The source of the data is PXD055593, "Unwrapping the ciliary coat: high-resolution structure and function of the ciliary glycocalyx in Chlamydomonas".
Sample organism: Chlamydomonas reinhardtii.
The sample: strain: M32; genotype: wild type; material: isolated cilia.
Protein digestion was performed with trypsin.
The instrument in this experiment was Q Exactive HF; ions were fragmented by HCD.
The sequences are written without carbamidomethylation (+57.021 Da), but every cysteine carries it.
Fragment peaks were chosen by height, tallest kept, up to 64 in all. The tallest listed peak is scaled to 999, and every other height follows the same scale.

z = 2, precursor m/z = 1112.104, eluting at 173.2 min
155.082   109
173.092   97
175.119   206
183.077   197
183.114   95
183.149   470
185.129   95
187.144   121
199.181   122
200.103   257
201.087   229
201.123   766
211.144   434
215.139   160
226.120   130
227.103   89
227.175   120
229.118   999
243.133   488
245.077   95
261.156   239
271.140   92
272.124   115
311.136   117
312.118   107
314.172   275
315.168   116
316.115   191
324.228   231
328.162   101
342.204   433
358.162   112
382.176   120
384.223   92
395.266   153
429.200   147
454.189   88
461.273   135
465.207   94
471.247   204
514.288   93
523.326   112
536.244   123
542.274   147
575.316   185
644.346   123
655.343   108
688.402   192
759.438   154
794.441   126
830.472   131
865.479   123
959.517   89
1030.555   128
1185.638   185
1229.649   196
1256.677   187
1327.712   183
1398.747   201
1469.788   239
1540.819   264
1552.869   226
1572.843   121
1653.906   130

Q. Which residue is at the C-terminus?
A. K, lysine.

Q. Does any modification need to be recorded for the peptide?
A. No modification to report.

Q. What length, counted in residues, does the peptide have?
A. The peptide is 21 residues long.

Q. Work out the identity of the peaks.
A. 261.156: y2, 461.273: y4, 575.316: y5, 688.402: y6, 759.438: y7, 830.472: y8, 959.517: y9, 1030.555: y10, 1229.649: y12, 1552.869: y15, 229.118: b2, 342.204: b3, 471.247: b4, 201.123: a2, 271.140: int AQA, 272.124: int AEA, 314.172: int LEA, 315.168: int LNS, 324.228: int PII, 384.223: int IAQA, 395.266: int PIIA, 523.326: int PIIAQ

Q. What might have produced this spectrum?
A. DLLEAEPIIAQAEAALNSLNK - 0.99

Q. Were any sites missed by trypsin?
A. No site was missed.

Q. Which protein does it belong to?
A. Dynein beta chain, flagellar outer arm (ODA4, Q39565), residues 3203 to 3223; number of other genes with the same peptide: 1.